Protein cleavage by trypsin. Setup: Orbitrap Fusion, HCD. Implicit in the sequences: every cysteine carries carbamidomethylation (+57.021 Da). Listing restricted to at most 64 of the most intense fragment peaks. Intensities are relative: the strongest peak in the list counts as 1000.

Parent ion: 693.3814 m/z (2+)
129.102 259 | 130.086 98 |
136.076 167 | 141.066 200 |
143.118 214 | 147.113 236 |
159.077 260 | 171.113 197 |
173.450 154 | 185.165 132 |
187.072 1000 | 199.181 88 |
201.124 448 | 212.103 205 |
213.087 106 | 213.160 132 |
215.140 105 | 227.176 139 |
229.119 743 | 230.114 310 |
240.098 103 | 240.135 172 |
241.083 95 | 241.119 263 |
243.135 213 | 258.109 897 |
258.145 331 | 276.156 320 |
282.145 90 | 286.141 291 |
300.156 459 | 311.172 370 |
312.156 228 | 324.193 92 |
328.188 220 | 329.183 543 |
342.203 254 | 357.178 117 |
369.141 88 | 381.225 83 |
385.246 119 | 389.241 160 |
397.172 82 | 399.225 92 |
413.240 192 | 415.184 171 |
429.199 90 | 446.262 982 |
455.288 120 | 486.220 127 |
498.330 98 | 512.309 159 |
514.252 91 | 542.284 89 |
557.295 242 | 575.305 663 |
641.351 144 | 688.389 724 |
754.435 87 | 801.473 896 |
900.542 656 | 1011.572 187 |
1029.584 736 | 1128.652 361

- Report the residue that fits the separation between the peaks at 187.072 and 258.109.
  They sit 71.037 apart, and that matches alanine (A) (residue mass 71.037).

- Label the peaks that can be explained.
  {"y(1) +K": 147.113, "y(2) +E": 276.156, "y(3) +L": 389.241, "y(4) +G": 446.262, "y(5) +E": 575.305, "y(6) +L": 688.389, "y(7) +L": 801.473, "y(8) +V": 900.542, "y(9) +E": 1029.584, "y(10) +V": 1128.652, "b(2) +AN(deam)": 187.072, "b(3) +A": 258.109, "b(4) +V": 357.178, "b(5) +E": 486.220, "y(1)-H2O": 129.102, "y(1)-NH3": 130.086, "y(2)-H2O": 258.145, "y(5)-H2O": 557.295, "y(9)-H2O": 1011.572, "b(3)-H2O": 240.098, "b(3)-NH3": 241.083, "a(2)": 159.077, "a(3)": 230.114, "a(4)": 329.183, "AV-CO internal": 143.118, "AV internal": 171.113, "VL-CO internal": 185.165, "LL-CO internal": 199.181, "VE-CO internal": 201.124, "VL internal": 213.160, "LE-CO internal": 215.140, "LL internal": 227.176, "VE internal": 229.119, "LE internal": 243.135, "AVE-H2O internal": 282.145, "N(deam)AV internal": 286.141, "AVE internal": 300.156, "EVL-H2O internal": 324.193, "VEV internal": 328.188, "EVL internal": 342.203, "AVEV internal": 399.225, "LLEG internal": 413.240, "N(deam)AVE internal": 415.184, "EGLE internal": 429.199, "EVLL internal": 455.288}

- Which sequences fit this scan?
  AN(deam)AVEVLLEGLEK
Confidence in the match: 95%